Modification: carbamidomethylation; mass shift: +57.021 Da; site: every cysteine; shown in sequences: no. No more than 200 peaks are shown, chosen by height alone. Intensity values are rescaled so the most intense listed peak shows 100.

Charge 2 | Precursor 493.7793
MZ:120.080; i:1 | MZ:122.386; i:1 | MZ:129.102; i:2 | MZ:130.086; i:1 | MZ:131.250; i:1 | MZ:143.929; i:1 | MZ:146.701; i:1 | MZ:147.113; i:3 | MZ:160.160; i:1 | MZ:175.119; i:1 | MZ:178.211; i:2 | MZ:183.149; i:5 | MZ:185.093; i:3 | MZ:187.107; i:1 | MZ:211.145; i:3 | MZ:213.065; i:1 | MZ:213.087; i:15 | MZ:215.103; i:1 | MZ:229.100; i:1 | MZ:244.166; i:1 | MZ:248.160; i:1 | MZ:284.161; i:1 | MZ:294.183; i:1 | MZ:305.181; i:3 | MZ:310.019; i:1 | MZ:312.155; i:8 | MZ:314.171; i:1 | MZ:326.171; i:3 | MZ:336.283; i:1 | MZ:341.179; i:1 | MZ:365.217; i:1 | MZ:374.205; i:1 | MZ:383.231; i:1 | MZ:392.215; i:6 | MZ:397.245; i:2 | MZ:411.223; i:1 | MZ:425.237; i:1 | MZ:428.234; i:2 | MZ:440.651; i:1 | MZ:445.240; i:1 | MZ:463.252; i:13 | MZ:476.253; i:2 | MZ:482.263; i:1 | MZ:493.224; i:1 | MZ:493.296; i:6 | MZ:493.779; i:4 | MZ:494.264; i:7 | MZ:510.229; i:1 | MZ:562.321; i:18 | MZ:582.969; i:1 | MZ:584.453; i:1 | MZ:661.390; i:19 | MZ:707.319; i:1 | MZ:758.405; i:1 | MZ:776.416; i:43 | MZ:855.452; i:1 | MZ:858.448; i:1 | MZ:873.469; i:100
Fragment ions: y1 at 147.113, y2 at 248.160, y3 at 305.181, y4 at 392.215, y5 at 463.252, y6 at 562.321, y7 at 661.390, y8 at 776.416, y9 at 873.469, b2 at 211.145, b3 at 326.171, b4 at 425.237, y1-18 at 129.102, y1-17 at 130.086, y4-18 at 374.205, y5-18 at 445.240, y8-18 at 758.405, y9-18 at 855.452, y9-18^2+ at 428.234, a2 at 183.149, a4 at 397.245, p^2+ at 493.779, PD-28 internal at 185.093, DV-28 internal at 187.107, PD internal at 213.087, DV internal at 215.103, PDV internal at 312.155, DVV internal at 314.171, PDVV internal at 411.223, PDVVA internal at 482.263
Candidate sequences: {"LPDVVASGTK": "very strong, 99%"}
Chemical formula: C43H75N11O15; Error: -0.4 ppm; Explained intensity: 90%; Bonds covered: 9 of 9; From protein: Glutaredoxin-3 (LOC113505840, A0A7E5WW12); Residues: 47-56; Observed mass: 985.544 Da; Residues whose order the peaks leave open: none

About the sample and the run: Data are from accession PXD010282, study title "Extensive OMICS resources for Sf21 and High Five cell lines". Species in the dataset: Spodoptera frugiperda and Trichoplusia ni. Recorded for this sample: strain: High Five; material: cells; extract: tryptic peptides, high pH reversed-phase prefractionated; method: MaxQuant Andromeda peak list, HCD FTMS. Cleavage enzyme: trypsin. Note that fragments of known charge are reported as if singly charged.